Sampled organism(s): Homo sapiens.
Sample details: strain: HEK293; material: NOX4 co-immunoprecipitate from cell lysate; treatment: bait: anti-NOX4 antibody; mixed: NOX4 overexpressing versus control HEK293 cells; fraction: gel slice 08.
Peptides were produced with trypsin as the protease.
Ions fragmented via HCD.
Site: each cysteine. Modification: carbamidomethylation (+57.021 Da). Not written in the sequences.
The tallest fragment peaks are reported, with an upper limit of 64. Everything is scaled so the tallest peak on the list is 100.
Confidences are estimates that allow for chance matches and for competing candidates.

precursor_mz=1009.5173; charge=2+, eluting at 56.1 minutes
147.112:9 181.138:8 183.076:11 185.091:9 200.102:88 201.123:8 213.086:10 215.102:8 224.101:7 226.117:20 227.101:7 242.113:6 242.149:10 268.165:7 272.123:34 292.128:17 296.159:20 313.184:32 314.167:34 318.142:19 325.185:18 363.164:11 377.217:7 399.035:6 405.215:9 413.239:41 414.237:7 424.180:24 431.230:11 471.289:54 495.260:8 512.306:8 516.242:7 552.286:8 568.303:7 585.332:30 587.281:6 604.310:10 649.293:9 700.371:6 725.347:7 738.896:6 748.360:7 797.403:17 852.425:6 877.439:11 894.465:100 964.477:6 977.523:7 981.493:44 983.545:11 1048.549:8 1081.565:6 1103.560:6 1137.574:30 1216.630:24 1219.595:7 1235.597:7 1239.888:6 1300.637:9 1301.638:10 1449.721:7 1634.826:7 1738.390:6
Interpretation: AQIAGYLYGVSPPDNPQVK as its M+1 isotope
P(correct): 0.90
PTMs: none
Chemical formula: C92H141N23O28
Calculated mass: 2016.0316 Da
Explained intensity: 61%
Order not fixed by the main ion series: A1-Q2, A4-Y6, G9-V10, P16-V18
Ions assigned:
147.112 9 y1
181.138 8 n/a
183.076 11 b2-NH3
185.091 9 int SP
200.102 88 b2
201.123 8 n/a
213.086 10 int PD
215.102 8 n/a
224.101 7 n/a
226.117 20 int PQ
227.101 7 n/a
242.113 6 n/a
242.149 10 int QI
268.165 7 n/a
272.123 34 n/a
292.128 17 int AGY
296.159 20 b3-NH3
313.184 32 b3
314.167 34 n/a
318.142 19 n/a
325.185 18 int PQV
363.164 11 n/a
377.217 7 n/a
399.035 6 n/a
405.215 9 n/a
413.239 41 n/a
414.237 7 n/a
424.180 24 int PPDN
431.230 11 n/a
471.289 54 y4
495.260 8 n/a
512.306 8 n/a
516.242 7 n/a
552.286 8 n/a
568.303 7 y5-NH3
585.332 30 y5
587.281 6 b6-NH3
604.310 10 b6
649.293 9 int PPDNPQ
700.371 6 y6
725.347 7 n/a
738.896 6 n/a
748.360 7 n/a
797.403 17 y7
852.425 6 n/a
877.439 11 y8-NH3
894.465 100 y8
964.477 6 y9-NH3
977.523 7 n/a
981.493 44 y9
983.545 11 n/a
1048.549 8 n/a
1081.565 6 n/a
1103.560 6 n/a
1137.574 30 y11
1216.630 24 n/a
1219.595 7 n/a
1235.597 7 n/a
1239.888 6 n/a
1300.637 9 y12
1301.638 10 y12 M+1
1449.721 7 n/a
1634.826 7 n/a
1738.390 6 n/a